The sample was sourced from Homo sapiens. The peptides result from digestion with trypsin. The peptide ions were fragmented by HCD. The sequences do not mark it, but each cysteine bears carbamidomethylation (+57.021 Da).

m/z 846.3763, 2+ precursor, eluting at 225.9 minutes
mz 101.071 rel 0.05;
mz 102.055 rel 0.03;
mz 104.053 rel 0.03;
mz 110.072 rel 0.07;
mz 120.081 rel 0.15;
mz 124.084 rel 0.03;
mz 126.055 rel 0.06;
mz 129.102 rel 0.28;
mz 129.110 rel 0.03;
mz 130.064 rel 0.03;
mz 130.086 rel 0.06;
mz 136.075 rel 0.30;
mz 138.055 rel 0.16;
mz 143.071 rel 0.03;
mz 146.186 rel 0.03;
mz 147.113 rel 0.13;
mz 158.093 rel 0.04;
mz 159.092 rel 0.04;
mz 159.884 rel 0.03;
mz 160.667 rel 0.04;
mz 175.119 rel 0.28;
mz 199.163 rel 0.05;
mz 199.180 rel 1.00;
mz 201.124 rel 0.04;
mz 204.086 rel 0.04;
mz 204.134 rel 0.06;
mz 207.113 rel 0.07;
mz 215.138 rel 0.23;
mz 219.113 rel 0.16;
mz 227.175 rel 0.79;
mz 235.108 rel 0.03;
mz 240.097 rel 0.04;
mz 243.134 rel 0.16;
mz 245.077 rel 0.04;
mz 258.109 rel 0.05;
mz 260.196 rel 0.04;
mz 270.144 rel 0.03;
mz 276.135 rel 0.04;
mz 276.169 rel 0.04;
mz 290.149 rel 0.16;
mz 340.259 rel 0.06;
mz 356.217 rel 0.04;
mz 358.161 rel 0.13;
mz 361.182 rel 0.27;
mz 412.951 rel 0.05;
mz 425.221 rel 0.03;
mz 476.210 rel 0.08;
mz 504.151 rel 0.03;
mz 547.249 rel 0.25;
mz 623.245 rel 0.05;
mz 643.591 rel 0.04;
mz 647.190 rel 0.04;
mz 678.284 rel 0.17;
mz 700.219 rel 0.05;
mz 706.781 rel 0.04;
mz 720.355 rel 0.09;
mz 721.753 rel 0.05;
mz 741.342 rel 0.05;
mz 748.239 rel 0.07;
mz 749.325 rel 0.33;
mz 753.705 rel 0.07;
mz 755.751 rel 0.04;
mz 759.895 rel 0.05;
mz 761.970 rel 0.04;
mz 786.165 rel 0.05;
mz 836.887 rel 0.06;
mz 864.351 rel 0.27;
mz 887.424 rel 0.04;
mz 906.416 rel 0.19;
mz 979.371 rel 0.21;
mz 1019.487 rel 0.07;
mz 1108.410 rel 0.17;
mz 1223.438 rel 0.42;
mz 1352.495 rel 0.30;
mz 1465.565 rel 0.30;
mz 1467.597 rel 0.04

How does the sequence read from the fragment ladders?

The precursor's neutral mass is 1690.738 Da, given m/z 846.3763 and charge 2+.

The y ladder begins at 19.018 (water plus a proton) and is read from the C-terminus:
y1 175.119: +156.101 = R
y2 290.149: +115.030 = D
y3 361.182: +71.033 = A
y4 476.210: +115.028 = D
y5 547.249: +71.039 = A
y6 678.284: +131.035 = M
y7 749.325: +71.041 = A
y8 864.351: +115.026 = D
y9 979.371: +115.020 = a gap consistent with D
y10 1108.410: +129.039 = E
y11 1223.438: +115.028 = D
y12 1352.495: +129.057 = E
y13 1465.565: +113.070 = L/I
From the final y ion to the full peptide (MH+): 226.18 = a gap consistent with L/I + L/I

b ions, from the N-terminus, starting at a proton (1.007):
b2 227.175: +226.168 = a gap consistent with L/I + L/I
b3 340.259: +113.084 = L/I

Result: (226.168 Da)LEDE(115.020 Da)DAMADADR, incomplete where a mass is shown. I and L are not distinguished.

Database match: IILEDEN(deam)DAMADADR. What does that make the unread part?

Gap 226.168 -> II (226.168)
Gap 115.020 -> N(deam) (115.027)
The whole peptide comes to 1690.736 Da, against 1690.738 measured.

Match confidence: confident, 99%
Fragment ions: y1+ 175.119, y2+ 290.149, y3+ 361.182, y4+ 476.210, y5+ 547.249, y6+ 678.284, y7+ 749.325, y8+ 864.351, y9+ 979.371, y10+ 1108.410, y11+ 1223.438, y12+ 1352.495, y13+ 1465.565, b2+ 227.175, b3+ 340.259, y1-NH3+ 158.093, a2+ 199.180, int LE-CO 215.138, int LE 243.134, int ED 245.077, int ADA 258.109, int ILE 356.217, int LED 358.161, imm. E 102.055, imm. M 104.053